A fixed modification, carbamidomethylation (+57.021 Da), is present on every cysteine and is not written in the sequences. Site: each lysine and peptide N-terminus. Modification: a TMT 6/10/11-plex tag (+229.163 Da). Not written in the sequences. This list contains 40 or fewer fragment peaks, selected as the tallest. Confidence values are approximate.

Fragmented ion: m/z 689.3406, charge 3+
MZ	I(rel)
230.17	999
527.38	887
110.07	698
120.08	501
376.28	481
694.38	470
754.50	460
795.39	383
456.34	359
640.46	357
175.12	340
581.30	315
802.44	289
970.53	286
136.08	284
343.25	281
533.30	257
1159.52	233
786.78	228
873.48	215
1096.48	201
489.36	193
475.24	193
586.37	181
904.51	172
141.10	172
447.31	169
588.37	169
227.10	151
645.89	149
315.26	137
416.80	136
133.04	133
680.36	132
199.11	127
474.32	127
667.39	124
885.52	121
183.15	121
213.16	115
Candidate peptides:
- MTAFDADDPATDNALLR, probability 99%
Explained intensity: 33%; Cleavages seen: 8 of 16; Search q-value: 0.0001; Neutral mass: 2065.000 Da; Order not shown by the fragments: M1-A3, A6-D8, T11-D12, N13-L16
Fragment annotation:
m/z 120.08: immonium F
m/z 175.12: y_1+
m/z 230.17: whole tag
m/z 533.30: b_3+
m/z 586.37: y_5+
m/z 680.36: b_4+
m/z 795.39: b_5+
m/z 802.44: y_7+
m/z 873.48: y_8+
m/z 970.53: y_9+
m/z 1096.48: b_8+
Another precursor seems to contribute: YMGLPIPEDNLDHYR/3 at m/z 688.01, with y_3+ 475.24, b_3+ 581.30, b_4+ 694.38, b_6+ 904.51

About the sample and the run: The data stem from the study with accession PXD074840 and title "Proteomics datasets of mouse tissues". The sample analysed here came from Mus musculus. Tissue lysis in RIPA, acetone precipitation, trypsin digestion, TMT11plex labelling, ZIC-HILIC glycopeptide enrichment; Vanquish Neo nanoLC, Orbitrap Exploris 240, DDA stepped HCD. Experimental condition: strain: C57BL/6N; sex: male and female mixed in TMT set. The peptides come from proteins digested with trypsin. Acquisition details: instrument Orbitrap Exploris 240, fragmentation HCD.